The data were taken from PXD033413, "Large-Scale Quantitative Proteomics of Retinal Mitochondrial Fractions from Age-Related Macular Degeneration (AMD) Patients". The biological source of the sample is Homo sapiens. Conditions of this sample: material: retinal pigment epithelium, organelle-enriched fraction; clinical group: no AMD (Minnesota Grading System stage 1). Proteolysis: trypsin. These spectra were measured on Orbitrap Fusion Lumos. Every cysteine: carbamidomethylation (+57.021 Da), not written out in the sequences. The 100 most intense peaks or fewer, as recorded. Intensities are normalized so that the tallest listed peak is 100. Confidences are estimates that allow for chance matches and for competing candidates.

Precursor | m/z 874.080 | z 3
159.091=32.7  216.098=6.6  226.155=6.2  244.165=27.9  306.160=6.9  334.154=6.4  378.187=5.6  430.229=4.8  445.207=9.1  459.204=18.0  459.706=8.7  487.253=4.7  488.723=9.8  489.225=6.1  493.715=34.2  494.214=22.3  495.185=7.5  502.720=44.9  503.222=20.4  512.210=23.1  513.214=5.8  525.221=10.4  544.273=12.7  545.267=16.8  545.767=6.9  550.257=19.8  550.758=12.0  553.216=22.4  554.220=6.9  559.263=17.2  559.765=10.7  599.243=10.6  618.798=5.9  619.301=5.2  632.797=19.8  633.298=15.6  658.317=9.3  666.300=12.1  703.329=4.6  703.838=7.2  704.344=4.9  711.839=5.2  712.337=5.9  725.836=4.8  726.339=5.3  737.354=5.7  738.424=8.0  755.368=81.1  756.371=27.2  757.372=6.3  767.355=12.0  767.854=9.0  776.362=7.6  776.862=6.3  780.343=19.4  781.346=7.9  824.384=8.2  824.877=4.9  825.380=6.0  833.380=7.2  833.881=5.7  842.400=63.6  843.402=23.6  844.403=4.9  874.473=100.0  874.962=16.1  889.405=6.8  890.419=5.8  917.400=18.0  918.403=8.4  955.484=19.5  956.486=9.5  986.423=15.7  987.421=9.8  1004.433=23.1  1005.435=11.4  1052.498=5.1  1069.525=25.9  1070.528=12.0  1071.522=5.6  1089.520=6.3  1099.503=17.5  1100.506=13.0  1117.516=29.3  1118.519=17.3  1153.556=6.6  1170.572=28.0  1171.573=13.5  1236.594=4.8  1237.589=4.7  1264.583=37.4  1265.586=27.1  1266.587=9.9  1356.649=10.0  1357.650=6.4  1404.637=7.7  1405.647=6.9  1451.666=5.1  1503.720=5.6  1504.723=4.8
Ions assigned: 244.165 y2 +PK, 430.229 y4 +GE, 487.253 y5 +G, 544.273 y6 +G, 658.317 y7 +N, 755.368 y8 +P, 378.187 y8++, 842.400 y9 +S, 955.484 y10 +L, 1069.525 y11 +N, 1170.572 y12 +T, 1356.649 y13 +W, 1503.720 y14 +F, 553.216 b6, 666.300 b7 +I, 780.343 b8 +N, 917.400 b9 +H, 459.204 b9++, 1004.433 b10 +S, 502.720 b10++, 1117.516 b11 +I, 559.263 b11++, 1264.583 b12 +F, 632.797 b12++, 725.836 b13++ +W, 776.362 b14++ +T, 833.380 b15++ +N, 226.155 y2-H2O, 737.354 y8-H2O, 824.384 y9-H2O, 1052.498 y11-NH3, 1153.556 y12-NH3, 986.423 b10-H2O, 493.715 b10-H2O++, 1099.503 b11-H2O, 550.257 b11-H2O++, 767.355 b14-H2O++, 525.221 a6, 889.405 a9, 1089.520 a11, 1236.594 a12, 216.098 internal TN, 306.160 internal FW-CO, 334.154 internal FW, 512.210 internal PNGGGE, 159.091 immonium W, 459.706 b9++ 13C, 494.214 b10-H2O++ 13C, 503.222 b10++ 13C, 513.214 internal PNGGGE 13C, 550.758 b11-H2O++ 13C, 554.220 b6 13C, 559.765 b11++ 13C, 633.298 b12++ 13C, 726.339 b13++ 13C, 756.371 y8 13C, 757.372 y8 13C2, 767.854 b14-H2O++ 13C, 776.862 b14++ 13C, 781.346 b8 13C, 833.881 b15++ 13C, 843.402 y9 13C, 844.403 y9 13C2, 918.403 b9 13C, 956.486 y10 13C, 987.421 b10-H2O 13C, 1005.435 b10 13C, 1070.528 y11 13C, 1071.522 y11 13C2, 1100.506 b11-H2O 13C, 1118.519 b11 13C, 1171.573 y12 13C, 1237.589 a12 13C, 1265.586 b12 13C, 1266.587 b12 13C2, 1357.650 y13 13C, 1504.723 y14 13C
Rank 1: FN[-17.0265]GGGHINHSIFWTNLSPNGGGEPK
Chance of being right: 0.70
Precursor neutral mass: 2619.218 Da